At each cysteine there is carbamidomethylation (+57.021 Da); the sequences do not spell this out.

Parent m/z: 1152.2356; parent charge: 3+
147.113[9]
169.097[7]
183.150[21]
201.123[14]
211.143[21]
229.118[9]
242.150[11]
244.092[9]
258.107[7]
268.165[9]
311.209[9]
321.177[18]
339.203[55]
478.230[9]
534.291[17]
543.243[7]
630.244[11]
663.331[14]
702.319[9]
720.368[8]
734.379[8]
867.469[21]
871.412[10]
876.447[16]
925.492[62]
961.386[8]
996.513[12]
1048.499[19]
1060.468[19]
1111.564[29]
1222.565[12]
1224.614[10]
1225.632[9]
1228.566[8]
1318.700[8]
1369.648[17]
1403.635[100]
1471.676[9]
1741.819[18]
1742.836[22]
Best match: DLDQASMEAVVSLLAGLPLQPEEGDGVELMEAK
Conf.: 0.90
Theoretical neutral mass: 3453.6895 Da
Mass error: -1.3 ppm
Intensity explained: 52%
Cleavages seen: 11 of 32
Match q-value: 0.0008
Source protein: Neurofibromin (LOC100770202, A0A9J7GBX5)
Position in protein: 1069-1101
Taxon: Cricetulus griseus
Measured neutral mass: 3453.685 Da
Stretches of unproven order: D1-L2, D3-A5, S6-A9, V11-L17, P18-Q20, P21-E23, G24-D25, G26-V27, E28-L29, M30-A32
Assignments: y1 147.113, a2 201.123, b2 229.118, int. LAG 242.150, int. GLP 268.165, int. PLQ 339.203, y4 478.230, b5 543.243, y13(2+) 702.319, y6 720.368, y16(2+) 871.412, y8 876.447, b9 961.386, y10 1048.499, b10 1060.468, b12-H2O 1228.566, y13 1403.635, y16 1741.819, y16 13C 1742.836

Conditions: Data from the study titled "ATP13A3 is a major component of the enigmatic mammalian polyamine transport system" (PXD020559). The sample was prepared from Cricetulus griseus. The peptides come from proteins digested with trypsin. The measurements were made on Q Exactive HF. Fragment peaks have been charge-reduced to 1+ wherever their charge could be determined.